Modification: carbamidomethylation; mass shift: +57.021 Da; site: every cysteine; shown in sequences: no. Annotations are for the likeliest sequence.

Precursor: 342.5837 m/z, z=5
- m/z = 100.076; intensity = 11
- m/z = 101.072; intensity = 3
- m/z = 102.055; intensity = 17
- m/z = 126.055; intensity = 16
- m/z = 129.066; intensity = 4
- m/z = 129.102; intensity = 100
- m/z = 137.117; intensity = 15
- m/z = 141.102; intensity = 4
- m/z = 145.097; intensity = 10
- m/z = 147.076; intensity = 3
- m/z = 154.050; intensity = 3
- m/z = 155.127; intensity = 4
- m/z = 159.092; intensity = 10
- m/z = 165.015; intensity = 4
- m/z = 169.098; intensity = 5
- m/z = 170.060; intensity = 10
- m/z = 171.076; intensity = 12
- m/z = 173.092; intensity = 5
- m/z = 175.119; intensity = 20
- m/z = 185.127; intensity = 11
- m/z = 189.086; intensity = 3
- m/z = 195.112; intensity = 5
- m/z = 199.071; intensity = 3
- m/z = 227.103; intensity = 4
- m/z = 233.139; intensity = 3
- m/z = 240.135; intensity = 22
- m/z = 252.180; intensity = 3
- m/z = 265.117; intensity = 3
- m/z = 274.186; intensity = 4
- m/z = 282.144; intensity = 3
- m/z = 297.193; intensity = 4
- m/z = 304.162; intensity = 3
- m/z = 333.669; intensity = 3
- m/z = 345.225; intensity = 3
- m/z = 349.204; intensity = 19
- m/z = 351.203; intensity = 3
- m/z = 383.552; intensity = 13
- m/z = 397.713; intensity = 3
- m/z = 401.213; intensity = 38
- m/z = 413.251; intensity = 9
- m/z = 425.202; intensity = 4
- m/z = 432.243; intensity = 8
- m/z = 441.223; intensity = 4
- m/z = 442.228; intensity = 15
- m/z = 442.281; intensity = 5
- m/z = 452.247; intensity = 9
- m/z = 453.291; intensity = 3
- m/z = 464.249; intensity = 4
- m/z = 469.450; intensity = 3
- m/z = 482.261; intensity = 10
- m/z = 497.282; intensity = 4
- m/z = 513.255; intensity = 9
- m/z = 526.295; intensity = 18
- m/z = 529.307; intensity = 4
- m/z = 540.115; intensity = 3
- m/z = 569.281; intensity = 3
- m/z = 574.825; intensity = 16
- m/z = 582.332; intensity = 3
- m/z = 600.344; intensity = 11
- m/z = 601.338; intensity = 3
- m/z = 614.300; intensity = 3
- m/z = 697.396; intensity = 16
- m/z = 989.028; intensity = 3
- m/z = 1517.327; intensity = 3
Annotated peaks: 175.119 y1 +R, 304.162 y2 +E, 401.213 y3 +P, 529.307 y4 +K, 600.344 y5 +A, 697.396 y6 +P, 349.204 y6(2+), 233.139 y6(3+), 413.251 y7(2+) +K, 526.295 y9(2+) +PE, 351.203 y9(3+), 574.825 y10(2+) +P, 383.552 y10(3+), 582.332 y5-18, 199.071 b2-18, 102.055 a1, 189.086 a2, 297.193 int KPA, 442.228 int SEKP, 452.247 int EKPP
Top hit: ESSEKPPEKPAKPER, very strong, 99%
Theoretical neutral mass: 1707.8792 Da
Order taken from the database: E1-K5, P7-E8

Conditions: Source organism: Homo sapiens. Conditions of this sample: material: cultured cells; method: SILAC triplex (light, medium, heavy), Q Exactive HCD DDA; mixed cell types: embryonic stem cells, embryonic stem cell-derived MSC, bone marrow-derived MSC; extract: nuclear protein fraction; fraction: 6. enzyme=trypsin. How were the ions fragmented? By HCD.